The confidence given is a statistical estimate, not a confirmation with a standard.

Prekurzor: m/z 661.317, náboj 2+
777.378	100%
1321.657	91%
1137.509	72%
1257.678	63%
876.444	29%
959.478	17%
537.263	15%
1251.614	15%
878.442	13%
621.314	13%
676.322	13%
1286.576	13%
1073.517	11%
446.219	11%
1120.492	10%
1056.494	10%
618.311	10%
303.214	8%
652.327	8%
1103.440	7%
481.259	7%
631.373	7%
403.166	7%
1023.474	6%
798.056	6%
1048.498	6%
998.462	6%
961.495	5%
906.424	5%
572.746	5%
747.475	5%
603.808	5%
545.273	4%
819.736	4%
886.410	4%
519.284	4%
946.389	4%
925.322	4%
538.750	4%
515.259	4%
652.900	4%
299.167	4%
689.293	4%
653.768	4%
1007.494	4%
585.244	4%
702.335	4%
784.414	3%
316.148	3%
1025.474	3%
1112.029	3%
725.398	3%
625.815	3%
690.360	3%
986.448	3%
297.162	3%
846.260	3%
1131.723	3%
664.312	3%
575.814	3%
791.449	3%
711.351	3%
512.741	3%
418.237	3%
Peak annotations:
- y(2) +KR, 303.214
- y(3) +D, 418.237
- y(5) +EE, 676.322
- y(6) +T, 777.378
- y(7) +V, 876.444
- y(8) +M[+15.9949], 1023.474
- y(9) +N, 1137.509
- y(10)^2 +I, 625.815
- b(3) +AIN, 299.167
- b(5) +M[+15.9949]V, 545.273
- y(8)-64, 959.478
- y(9)-64, 1073.517
- y(9)-17, 1120.492
- b(8)-18, 886.410
- precursor-18^2, 652.327
Best candidate: AINM[+15.9949]VTEEDKR (near certain)
Theoretical neutral mass: 1320.6344 Da | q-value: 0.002 | Protein: Eukaryotic initiation factor 4A-I (EIF4A1, P60842) | Taxon: Homo sapiens | Measured neutral mass: 1320.619 Da | Residues the ladder does not order: K10-R11

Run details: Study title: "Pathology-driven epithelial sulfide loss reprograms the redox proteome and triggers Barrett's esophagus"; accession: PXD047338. The sample was sourced from Homo sapiens. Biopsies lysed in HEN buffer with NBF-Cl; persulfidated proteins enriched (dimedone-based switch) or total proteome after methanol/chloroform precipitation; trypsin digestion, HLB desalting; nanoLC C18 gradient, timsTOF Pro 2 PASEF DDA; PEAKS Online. Sample conditions: material: esophageal biopsy. The peptides come from proteins digested with trypsin. Instrument: timsTOF Pro 2.